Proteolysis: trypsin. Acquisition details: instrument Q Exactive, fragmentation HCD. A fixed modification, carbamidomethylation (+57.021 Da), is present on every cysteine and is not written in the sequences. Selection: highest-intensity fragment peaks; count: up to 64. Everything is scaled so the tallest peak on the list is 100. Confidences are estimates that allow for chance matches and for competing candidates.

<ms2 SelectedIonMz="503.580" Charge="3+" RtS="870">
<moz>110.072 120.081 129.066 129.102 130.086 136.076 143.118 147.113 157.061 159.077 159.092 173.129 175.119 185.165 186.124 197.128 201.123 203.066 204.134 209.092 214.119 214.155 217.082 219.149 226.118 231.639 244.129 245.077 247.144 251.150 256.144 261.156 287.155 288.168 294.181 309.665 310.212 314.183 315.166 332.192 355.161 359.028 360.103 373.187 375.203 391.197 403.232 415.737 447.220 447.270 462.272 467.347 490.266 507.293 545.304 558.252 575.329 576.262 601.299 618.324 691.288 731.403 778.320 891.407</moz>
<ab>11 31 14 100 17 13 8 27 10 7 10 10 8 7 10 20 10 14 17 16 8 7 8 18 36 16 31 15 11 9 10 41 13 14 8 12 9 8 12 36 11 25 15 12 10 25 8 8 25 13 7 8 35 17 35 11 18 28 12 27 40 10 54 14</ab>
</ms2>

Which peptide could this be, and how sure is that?
DKFVQLSDEDANK
Probability: 99%
Next best: none in contention

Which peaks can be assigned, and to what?
ion	m/z
y1-H2O	129.102
y7	778.320
y2	261.156
y6	691.288
y3	332.192
b2-H2O	226.118
b4	490.266
b2	244.129
imm. F	120.081
y5	576.262
b5	618.324
y1	147.113
b3	391.197
y4	447.220
int. FV-CO	219.149
y1-NH3	130.086
int. DED	360.103
int. DE	245.077
int. SD	203.066
y8	891.407
b3-H2O	373.187
b5-NH3	601.299
y3-NH3	315.166
b5 2+	309.665
int. FV	247.144
y5-H2O	558.252
int. LS	201.123
int. LS-CO	173.129
b6	731.403
int. FVQ	375.203
int. DE-CO	217.082
y3-H2O	314.183
a4	462.272

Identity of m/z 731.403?
m/z 731.403 is assigned as b6, that is, the first 6 residues (DKFVQL), charge 1+.

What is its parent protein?
Rubredoxin-type Fe(Cys)4 protein (Cthe_0063, A3DBH5, Acetivibrio thermocellus), residues 31 to 43.